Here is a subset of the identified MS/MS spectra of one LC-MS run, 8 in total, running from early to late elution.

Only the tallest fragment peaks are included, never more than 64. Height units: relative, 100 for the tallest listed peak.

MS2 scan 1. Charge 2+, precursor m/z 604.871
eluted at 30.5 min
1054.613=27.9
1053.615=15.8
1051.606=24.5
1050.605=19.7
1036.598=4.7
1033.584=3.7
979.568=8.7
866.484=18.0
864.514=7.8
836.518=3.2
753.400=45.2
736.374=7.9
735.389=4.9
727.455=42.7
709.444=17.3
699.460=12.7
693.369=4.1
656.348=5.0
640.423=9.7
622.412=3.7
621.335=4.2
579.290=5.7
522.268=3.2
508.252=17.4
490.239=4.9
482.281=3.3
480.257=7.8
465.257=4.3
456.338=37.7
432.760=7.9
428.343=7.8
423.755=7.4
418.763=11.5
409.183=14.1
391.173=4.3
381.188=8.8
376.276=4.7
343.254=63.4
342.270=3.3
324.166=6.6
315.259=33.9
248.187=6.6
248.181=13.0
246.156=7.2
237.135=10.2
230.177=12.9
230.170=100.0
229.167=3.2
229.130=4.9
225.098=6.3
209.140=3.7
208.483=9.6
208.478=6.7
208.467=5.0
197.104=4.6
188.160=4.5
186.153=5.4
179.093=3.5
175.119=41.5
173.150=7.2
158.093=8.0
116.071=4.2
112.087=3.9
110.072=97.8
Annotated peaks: 175.119 y_1 +R, 246.156 y_2 +A, 482.281 y_4 +HV, 656.348 y_6 +SS, 753.400 y_7 +P, 866.484 y_8 +L, 343.254 b_1 +(+229.16)-L, 456.338 b_2 +L, 640.423 b_4 +PS, 727.455 b_5 +S, 864.514 b_6 +H, 432.760 b_6 2+, 158.093 y_1-NH3, 229.130 y_2-NH3, 465.257 y_4-NH3, 735.389 y_7-H2O, 736.374 y_7-NH3, 622.412 b_4-H2O, 709.444 b_5-H2O, 423.755 b_6-H2O 2+, 315.259 a_1, 428.343 a_2, 699.460 a_5, 836.518 a_6, 197.104 internal SH-CO, 209.140 internal HV-CO, 225.098 internal SH, 237.135 internal HV, 324.166 internal SHV, 409.183 internal PSSH, 508.252 internal PSSHV, 579.290 internal PSSHVA, 110.072 immonium H, 112.087 immonium R-NH3, 230.170 whole tag
Leading candidate: (+229.16)-LLPSSHVAR (firm, 99%)
Residues whose order the peaks leave open: none

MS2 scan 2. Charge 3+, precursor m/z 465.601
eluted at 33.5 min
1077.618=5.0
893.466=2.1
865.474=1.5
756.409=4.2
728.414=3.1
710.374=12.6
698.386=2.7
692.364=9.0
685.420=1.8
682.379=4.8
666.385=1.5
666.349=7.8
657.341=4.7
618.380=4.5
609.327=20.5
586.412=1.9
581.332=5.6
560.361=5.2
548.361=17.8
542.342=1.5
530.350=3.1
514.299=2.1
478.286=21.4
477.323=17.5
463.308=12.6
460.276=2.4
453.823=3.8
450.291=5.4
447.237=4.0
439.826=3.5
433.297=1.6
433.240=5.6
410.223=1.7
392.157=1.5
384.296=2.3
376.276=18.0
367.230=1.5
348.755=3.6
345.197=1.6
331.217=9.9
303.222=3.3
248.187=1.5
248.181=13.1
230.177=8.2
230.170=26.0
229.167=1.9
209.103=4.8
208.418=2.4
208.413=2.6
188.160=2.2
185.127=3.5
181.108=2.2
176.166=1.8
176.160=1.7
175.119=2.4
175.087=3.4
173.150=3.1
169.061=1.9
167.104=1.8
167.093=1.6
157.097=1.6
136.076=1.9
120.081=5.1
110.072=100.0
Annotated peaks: 376.276 y_1 +K(+229.16), 477.323 y_2 +T, 548.361 y_3 +A, 685.420 y_4 +H, 331.217 b_1 +(+229.16)-T, 478.286 b_2 +F, 609.327 b_3 +M, 710.374 b_4 +T, 530.350 y_3-H2O, 460.276 b_2-H2O, 692.364 b_4-H2O, 303.222 a_1, 450.291 a_2, 581.332 a_3, 682.379 a_4, 181.108 internal HA-CO, 209.103 internal HA, 110.072 immonium H, 120.081 immonium F, 230.170 whole tag
Leading candidate: (+229.16)-TFMTHATK(+229.16) (firm, 99%)
Residues whose order the peaks leave open: none

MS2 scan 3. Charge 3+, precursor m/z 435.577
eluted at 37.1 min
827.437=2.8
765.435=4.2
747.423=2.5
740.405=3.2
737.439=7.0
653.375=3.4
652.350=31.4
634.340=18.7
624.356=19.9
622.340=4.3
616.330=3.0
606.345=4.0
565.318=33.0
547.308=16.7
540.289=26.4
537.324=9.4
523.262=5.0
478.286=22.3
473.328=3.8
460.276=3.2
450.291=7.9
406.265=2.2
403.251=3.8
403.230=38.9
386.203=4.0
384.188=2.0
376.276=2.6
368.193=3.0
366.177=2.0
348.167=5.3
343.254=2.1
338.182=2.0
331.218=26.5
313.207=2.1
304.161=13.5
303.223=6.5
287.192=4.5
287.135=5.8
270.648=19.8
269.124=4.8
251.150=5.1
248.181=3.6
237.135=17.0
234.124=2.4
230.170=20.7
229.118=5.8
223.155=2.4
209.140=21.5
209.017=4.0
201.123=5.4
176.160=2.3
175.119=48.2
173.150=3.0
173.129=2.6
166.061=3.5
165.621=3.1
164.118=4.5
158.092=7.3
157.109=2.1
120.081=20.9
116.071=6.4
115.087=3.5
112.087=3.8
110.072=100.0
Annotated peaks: 175.119 y_1 +R, 304.161 y_2 +E, 403.230 y_3 +V, 540.289 y_4 +H, 270.648 y_4 2+, 653.375 y_5 +L, 740.405 y_6 +S, 827.437 y_7 +S, 331.218 b_1 +(+229.16)-T, 478.286 b_2 +F, 565.318 b_3 +S, 652.350 b_4 +S, 765.435 b_5 +L, 157.109 y_1-H2O, 158.092 y_1-NH3, 287.135 y_2-NH3, 386.203 y_3-NH3, 523.262 y_4-NH3, 460.276 b_2-H2O, 547.308 b_3-H2O, 634.340 b_4-H2O, 747.423 b_5-H2O, 303.223 a_1, 450.291 a_2, 537.324 a_3, 624.356 a_4, 737.439 a_5, 173.129 internal SL-CO, 201.123 internal SL, 209.140 internal HV-CO, 223.155 internal LH-CO, 229.118 internal VE, 237.135 internal HV, 251.150 internal LH, 338.182 internal SLH, 348.167 internal HVE-H2O, 366.177 internal HVE, 110.072 immonium H, 112.087 immonium R-NH3, 120.081 immonium F, 230.170 whole tag
Leading candidate: (+229.16)-TFSSLHVER (firm, 99%)
Residues whose order the peaks leave open: none

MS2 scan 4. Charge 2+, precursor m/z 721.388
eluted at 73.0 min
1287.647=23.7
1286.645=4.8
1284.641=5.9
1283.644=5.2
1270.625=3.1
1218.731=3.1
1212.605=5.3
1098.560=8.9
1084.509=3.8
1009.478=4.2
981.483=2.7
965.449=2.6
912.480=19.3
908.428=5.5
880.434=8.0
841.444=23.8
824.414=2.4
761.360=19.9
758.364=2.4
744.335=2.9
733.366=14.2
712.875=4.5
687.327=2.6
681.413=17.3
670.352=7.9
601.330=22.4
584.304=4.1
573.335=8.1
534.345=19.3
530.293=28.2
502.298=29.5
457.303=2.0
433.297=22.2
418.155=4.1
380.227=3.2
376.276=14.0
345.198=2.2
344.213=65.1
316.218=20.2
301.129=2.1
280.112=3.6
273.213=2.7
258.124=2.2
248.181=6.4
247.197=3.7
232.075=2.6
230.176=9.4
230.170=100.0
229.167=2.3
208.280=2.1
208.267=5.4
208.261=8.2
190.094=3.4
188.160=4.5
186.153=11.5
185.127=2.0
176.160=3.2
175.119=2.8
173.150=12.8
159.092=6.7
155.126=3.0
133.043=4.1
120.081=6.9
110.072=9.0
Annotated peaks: 376.276 y_1 +K(+229.16), 433.297 y_2 +G, 534.345 y_3 +T, 681.413 y_4 +F, 841.444 y_5 +C(+57.02), 912.480 y_6 +A, 1098.560 y_7 +W, 344.213 b_1 +(+229.16)-N, 530.293 b_2 +W, 601.330 b_3 +A, 761.360 b_4 +C(+57.02), 908.428 b_5 +F, 1009.478 b_6 +T, 824.414 y_5-NH3, 584.304 b_3-NH3, 744.335 b_4-NH3, 316.218 a_1, 502.298 a_2, 573.335 a_3, 733.366 a_4, 880.434 a_5, 981.483 a_6, 712.875 precursor-NH3 2+, 232.075 internal AC(+57.02), 258.124 internal WA, 418.155 internal WAC(+57.02), 120.081 immonium F, 133.043 immonium C(cam), 159.092 immonium W, 230.170 whole tag
Leading candidate: (+229.16)-NWAC(+57.02)FTGK(+229.16) (firm, 99%)
Residues whose order the peaks leave open: none

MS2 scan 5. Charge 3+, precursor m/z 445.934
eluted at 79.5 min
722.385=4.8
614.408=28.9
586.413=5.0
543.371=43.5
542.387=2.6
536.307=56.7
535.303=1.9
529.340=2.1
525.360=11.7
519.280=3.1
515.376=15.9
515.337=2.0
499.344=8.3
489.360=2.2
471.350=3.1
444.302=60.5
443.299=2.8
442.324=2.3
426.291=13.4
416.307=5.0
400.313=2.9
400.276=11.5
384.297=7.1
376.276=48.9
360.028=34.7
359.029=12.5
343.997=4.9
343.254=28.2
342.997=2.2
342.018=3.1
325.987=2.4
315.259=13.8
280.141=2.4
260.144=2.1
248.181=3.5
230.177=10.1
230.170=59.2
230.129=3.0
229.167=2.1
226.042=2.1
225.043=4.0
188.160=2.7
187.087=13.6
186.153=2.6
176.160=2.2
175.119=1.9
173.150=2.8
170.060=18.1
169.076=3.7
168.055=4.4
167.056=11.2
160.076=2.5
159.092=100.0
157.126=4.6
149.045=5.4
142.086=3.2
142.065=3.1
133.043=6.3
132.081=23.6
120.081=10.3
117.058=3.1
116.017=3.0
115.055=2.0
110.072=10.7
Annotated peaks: 376.276 y_1 +K(+229.16), 536.307 y_2 +C(+57.02), 722.385 y_3 +W, 343.254 b_1 +(+229.16)-I, 444.302 b_2 +T, 543.371 b_3 +V, 614.408 b_4 +A, 519.280 y_2-NH3, 260.144 y_2-NH3 2+, 426.291 b_2-H2O, 525.360 b_3-H2O, 315.259 a_1, 416.307 a_2, 515.376 a_3, 586.413 a_4, 133.043 immonium C(cam), 159.092 immonium W, 230.170 whole tag
Leading candidate: (+229.16)-ITVAWC(+57.02)K(+229.16) (firm, 99%)
Residues whose order the peaks leave open: none

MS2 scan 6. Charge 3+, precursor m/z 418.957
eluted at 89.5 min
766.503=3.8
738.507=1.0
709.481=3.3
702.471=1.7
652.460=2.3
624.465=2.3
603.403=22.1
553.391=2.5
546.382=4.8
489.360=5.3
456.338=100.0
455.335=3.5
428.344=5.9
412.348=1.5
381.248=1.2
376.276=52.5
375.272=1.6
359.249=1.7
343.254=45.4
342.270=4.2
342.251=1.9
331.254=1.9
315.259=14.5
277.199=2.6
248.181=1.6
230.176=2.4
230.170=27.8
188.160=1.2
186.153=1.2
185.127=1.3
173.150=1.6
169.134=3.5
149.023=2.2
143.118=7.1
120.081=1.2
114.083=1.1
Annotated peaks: 376.276 y_1 +K(+229.16), 489.360 y_2 +I, 546.382 y_3 +G, 603.403 y_4 +G, 702.471 y_5 +V, 343.254 b_1 +(+229.16)-I, 456.338 b_2 +L, 553.391 b_3 +P, 652.460 b_4 +V, 709.481 b_5 +G, 766.503 b_6 +G, 359.249 y_1-NH3, 315.259 a_1, 428.344 a_2, 624.465 a_4, 738.507 a_6, 230.170 whole tag
Leading candidate: (+229.16)-ILPVGGIK(+229.16) (firm, 98%)
Residues whose order the peaks leave open: none

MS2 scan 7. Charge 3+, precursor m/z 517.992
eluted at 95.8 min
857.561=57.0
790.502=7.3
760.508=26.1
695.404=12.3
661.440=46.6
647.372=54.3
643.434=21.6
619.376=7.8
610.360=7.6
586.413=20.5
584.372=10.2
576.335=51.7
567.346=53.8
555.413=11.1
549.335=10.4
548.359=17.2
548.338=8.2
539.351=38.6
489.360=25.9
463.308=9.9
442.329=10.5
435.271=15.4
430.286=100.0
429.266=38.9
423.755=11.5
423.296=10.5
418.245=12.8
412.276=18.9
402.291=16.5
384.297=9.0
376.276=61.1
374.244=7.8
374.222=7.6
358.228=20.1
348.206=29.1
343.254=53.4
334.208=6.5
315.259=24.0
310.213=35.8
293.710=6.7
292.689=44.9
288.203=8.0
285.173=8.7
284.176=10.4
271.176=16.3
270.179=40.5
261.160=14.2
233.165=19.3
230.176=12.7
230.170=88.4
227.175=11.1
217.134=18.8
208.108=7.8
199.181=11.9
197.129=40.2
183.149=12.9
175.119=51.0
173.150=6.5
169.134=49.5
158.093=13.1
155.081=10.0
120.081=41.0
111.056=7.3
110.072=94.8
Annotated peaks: 175.119 y_1 +R, 288.203 y_2 +L, 435.271 y_3 +F, 548.359 y_4 +L, 661.440 y_5 +L, 760.508 y_6 +V, 857.561 y_7 +P, 343.254 b_1 +(+229.16)-L, 430.286 b_2 +S, 567.346 b_3 +H, 284.176 b_3 2+, 695.404 b_4 +Q, 348.206 b_4 2+, 158.093 y_1-NH3, 271.176 y_2-NH3, 418.245 y_3-NH3, 412.276 b_2-H2O, 549.335 b_3-H2O, 315.259 a_1, 402.291 a_2, 539.351 a_3, 169.134 internal PV-CO, 197.129 internal PV, 199.181 internal LL-CO, 227.175 internal LL, 233.165 internal LF-CO, 261.160 internal LF, 310.213 internal PVL, 374.244 internal LLF, 423.296 internal PVLL, 110.072 immonium H, 120.081 immonium F, 230.170 whole tag
Leading candidate: (+229.16)-LSHQPVLLFLR (firm, 99%)
Residues whose order the peaks leave open: none

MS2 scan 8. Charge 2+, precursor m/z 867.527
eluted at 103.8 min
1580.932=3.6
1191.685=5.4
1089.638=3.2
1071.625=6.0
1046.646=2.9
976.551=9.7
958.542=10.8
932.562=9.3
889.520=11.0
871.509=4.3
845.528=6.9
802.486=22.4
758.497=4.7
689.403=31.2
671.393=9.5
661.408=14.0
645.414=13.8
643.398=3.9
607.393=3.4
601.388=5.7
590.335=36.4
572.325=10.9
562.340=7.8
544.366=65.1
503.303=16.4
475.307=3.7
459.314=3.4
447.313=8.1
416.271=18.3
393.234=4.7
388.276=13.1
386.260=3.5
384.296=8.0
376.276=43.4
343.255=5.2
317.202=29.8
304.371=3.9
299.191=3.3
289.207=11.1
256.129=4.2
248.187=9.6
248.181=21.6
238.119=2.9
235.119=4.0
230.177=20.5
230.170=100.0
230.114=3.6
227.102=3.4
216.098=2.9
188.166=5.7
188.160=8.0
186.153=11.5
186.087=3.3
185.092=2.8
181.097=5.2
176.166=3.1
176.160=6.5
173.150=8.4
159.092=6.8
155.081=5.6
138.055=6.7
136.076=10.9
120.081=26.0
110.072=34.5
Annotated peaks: 376.276 y_1 +K(+229.16), 447.313 y_2 +A, 544.366 y_3 +P, 645.414 y_4 +T, 758.497 y_5 +L, 845.528 y_6 +S, 932.562 y_7 +S, 317.202 b_1 +(+229.16)-S, 416.271 b_2 +V, 503.303 b_3 +S, 590.335 b_4 +S, 689.403 b_5 +V, 802.486 b_6 +L, 889.520 b_7 +S, 976.551 b_8 +S, 1089.638 b_9 +L, 572.325 b_4-H2O, 671.393 b_5-H2O, 871.509 b_7-H2O, 958.542 b_8-H2O, 1071.625 b_9-H2O, 289.207 a_1, 388.276 a_2, 475.307 a_3, 562.340 a_4, 661.408 a_5, 230.170 whole tag
Leading candidate: (+229.16)-SVSSVLSSLTPAK(+229.16) (firm, 99%)
Residues whose order the peaks leave open: none

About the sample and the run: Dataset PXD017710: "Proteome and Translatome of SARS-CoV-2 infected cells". The analysed material came from Homo sapiens. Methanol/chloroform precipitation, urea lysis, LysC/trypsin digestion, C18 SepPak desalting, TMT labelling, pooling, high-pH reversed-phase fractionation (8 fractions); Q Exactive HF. Recorded for this sample: run type: fraction series; material: cells; fraction: 8. The proteins were cleaved with trypsin. Acquired on Q Exactive HF with HCD.